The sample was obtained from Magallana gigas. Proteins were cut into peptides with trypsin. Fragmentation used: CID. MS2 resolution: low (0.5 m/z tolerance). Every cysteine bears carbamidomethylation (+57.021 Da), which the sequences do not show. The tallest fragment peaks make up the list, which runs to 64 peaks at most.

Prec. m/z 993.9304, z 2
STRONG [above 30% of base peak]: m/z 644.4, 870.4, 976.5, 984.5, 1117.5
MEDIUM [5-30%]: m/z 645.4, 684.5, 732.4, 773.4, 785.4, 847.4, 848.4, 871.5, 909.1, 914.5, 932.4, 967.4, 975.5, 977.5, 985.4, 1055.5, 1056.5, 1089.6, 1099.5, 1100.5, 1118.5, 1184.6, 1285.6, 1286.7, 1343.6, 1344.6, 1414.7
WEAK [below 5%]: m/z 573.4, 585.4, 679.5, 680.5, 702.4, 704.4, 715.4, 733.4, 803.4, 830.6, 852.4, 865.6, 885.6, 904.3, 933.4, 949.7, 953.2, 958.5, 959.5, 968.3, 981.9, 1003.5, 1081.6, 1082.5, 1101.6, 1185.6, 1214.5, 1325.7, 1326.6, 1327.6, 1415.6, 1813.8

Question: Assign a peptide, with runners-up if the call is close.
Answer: VAEDSAETEANPEPQEDR
Probability: 0.99
Not ruled out: n/a

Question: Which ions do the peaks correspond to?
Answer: {"870.4": "y7", "644.4": "y5", "1117.5": "b11", "984.5": "y8", "871.5": "y7 isotope", "1055.5": "y9", "1343.6": "b13", "1118.5": "b11 isotope", "1285.6": "y11", "932.4": "b9", "1099.5": "b11-H2O", "1184.6": "y10", "645.4": "y5 isotope", "1344.6": "b13 isotope", "975.5": "a10", "1056.5": "y9 isotope", "967.4": "y8-NH3", "773.4": "y6", "914.5": "b9-H2O", "1286.7": "y11 isotope", "785.4": "b8-H2O", "1414.7": "y12", "909.1": "y16++", "803.4": "b8", "1326.6": "b13-NH3", "933.4": "b9 isotope", "852.4": "y7-H2O", "702.4": "b7", "1185.6": "y10 isotope", "1327.6": "b13-NH3 isotope", "573.4": "b6", "1415.6": "y12 isotope", "968.3": "y8-NH3 isotope", "1003.5": "b10", "1325.7": "b13-H2O", "1214.5": "b12"}